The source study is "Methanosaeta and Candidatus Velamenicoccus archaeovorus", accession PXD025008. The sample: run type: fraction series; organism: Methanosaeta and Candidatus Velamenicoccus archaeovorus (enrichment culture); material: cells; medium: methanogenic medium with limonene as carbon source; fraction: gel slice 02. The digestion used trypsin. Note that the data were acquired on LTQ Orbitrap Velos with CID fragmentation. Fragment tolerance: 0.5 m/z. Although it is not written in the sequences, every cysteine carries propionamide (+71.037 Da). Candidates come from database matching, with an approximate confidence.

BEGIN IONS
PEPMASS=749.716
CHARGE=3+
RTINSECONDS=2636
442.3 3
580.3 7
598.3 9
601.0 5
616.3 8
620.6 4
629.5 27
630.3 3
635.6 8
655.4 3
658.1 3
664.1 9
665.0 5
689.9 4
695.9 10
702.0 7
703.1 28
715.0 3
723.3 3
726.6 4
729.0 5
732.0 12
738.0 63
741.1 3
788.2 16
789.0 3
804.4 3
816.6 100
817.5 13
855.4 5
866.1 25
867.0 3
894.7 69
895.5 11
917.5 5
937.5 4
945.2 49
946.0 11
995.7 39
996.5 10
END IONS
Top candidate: SGLTTGVGAVFGGQSGTHITSGGAK
P(correct): 0.90
Modifications: none
Elemental formula: C95H155N29O34
Calculated monoisotopic mass: 2246.1291 Da
Share of listed intensity explained: 63%
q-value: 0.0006
Order not fixed by the main ion series: S1-L3, A9-V10, G13-K25
Fragment matches:
y13(2+)	601.0
y14(2+)	629.5
y15(2+)	703.1
y17(2+)	788.2
y18(2+)	816.6
y19(2+)	866.1
y20(2+)	894.7
y21(2+)	945.2
y22(2+)	995.7
y22(3+)	664.1
b5-H2O	442.3
b7-H2O	598.3
b8-H2O	655.4